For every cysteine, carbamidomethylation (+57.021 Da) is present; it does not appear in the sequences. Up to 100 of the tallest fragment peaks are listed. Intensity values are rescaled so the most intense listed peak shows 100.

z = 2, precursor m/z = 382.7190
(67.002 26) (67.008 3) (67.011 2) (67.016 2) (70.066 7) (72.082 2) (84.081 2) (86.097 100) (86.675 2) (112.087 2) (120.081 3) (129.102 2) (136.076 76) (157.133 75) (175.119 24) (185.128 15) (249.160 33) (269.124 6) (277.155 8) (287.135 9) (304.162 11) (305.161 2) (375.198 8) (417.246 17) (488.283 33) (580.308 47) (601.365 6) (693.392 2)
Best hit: AIAAAYGK
Probability correct: 0.85
Formula: C35H57N9O10; Calculated mass: 763.4228 Da; Precursor error: +0.8 ppm; Intensity explained: 61%; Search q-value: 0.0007; Precursor neutral mass: 763.423 Da; Residues the ladder does not order: A3-K8
Peak annotations: imm L/I at 86.097, imm Y at 136.076, a2 at 157.133, y6 at 580.308, b2 at 185.128, imm K-17 at 84.081, y7 at 693.392, y1-18 at 129.102

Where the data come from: Sample organism: Caulobacter vibrioides. The sample: strain: NA1000 derivative; material: cells; extract: anti-FLAG co-immunoprecipitation after formaldehyde crosslinking. Protease for the digest: trypsin. Peptides were fragmented with HCD and the spectra were recorded on Q Exactive Plus.